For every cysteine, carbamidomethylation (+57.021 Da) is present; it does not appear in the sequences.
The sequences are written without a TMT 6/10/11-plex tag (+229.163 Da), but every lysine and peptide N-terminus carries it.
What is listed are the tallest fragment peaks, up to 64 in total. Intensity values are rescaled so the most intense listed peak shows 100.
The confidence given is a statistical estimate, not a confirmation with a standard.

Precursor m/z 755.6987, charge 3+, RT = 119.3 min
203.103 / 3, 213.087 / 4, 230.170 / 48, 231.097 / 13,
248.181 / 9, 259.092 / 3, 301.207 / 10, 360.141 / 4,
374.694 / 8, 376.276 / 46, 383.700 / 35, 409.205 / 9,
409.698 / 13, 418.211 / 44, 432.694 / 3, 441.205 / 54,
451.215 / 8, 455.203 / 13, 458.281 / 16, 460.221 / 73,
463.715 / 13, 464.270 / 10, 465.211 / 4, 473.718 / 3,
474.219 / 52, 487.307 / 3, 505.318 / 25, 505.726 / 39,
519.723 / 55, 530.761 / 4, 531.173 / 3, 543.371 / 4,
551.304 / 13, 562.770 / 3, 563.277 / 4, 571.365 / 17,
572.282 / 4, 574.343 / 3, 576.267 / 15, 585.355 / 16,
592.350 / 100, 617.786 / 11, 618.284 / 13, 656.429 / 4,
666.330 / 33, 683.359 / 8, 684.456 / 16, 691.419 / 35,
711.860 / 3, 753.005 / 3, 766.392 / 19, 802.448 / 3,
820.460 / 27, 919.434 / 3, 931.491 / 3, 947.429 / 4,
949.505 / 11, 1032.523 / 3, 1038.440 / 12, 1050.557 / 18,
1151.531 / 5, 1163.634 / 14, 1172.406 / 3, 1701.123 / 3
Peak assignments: 376.276 = y1 +K, 505.318 = y2 +E, 592.350 = y3 +S, 691.419 = y4 +V, 820.460 = y5 +E, 949.505 = y6 +E, 1050.557 = y7 +T, 1163.634 = y8 +L, 301.207 = b1 +A, 464.270 = b2 +Y, 551.304 = b3 +S, 666.330 = b4 +D, 487.307 = y2-H2O, 574.343 = y3-H2O, 802.448 = y5-H2O, 931.491 = y6-H2O, 1038.440 = b7-CH4SO, 1151.531 = b8-CH4SO, 360.141 = internal TEE, 230.170 = whole tag
Best match: AYSDM(+15.99)CELTEEVSEK
How sure: 0.90
Modified residues: oxidation on M5
Elemental formula: C89[13C]8H155N19[15N]2O36S2
Calculated mass: 2264.0594 Da
Explained intensity: 40%
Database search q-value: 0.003
Measured neutral mass: 2264.074 Da
Residues the ladder does not order: M5-E7

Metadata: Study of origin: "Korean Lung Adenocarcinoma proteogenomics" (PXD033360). The analysed material came from Homo sapiens. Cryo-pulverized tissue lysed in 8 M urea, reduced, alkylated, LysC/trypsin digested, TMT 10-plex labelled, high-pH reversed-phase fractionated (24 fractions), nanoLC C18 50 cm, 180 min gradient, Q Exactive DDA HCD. Sample details: material: lung tissue; clinical group: never-smoker lung adenocarcinoma without EGFR or ALK alteration; extract: tryptic peptides, high-pH reversed-phase fraction, global proteome; fraction: 12. For digestion, trypsin was used. The measurements used Q Exactive as the mass spectrometer and HCD for fragmentation.